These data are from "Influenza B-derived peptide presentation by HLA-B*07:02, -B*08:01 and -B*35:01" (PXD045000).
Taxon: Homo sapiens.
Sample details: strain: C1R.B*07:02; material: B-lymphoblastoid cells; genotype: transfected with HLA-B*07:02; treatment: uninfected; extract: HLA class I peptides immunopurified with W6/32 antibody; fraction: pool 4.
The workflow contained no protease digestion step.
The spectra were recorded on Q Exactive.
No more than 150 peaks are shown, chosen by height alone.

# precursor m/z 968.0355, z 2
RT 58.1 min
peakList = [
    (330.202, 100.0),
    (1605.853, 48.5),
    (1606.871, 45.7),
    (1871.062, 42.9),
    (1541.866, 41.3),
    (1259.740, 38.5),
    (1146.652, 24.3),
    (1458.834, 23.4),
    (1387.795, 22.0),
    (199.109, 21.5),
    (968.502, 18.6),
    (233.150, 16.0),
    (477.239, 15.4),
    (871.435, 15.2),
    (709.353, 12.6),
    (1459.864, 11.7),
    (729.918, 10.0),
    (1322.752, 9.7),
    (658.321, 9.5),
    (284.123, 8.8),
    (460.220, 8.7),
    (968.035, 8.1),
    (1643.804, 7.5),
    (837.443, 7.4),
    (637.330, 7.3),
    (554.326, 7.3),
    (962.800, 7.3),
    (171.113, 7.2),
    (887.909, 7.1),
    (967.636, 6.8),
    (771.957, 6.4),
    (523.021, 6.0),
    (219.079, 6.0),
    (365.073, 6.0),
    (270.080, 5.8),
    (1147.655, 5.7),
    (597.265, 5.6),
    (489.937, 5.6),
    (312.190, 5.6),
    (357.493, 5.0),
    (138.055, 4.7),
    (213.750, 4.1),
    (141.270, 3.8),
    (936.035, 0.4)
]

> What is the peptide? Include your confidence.
GPEPSQLKPLVIQAM[Oxidation]PTL
Conf.: 0.99

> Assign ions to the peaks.
171.113 int(PT-CO), 199.109 int(PT), 219.079 int(AM[Oxidation]), 233.150 y2, 284.123 b3, 312.190 y3-H2O, 330.202 y3, 460.220 int(IQAM[Oxidation]), 477.239 y4, 554.326 int(PSQLK), 658.321 y6-H2O, 709.353 b7, 729.918 b14++, 837.443 b8, 936.035 parent-CH4SO++, 968.035 parent++, 1146.652 b11, 1147.655 b11 M+1, 1259.740 b12, 1387.795 b13, 1458.834 b14, 1541.866 b15-CH4SO, 1605.853 b15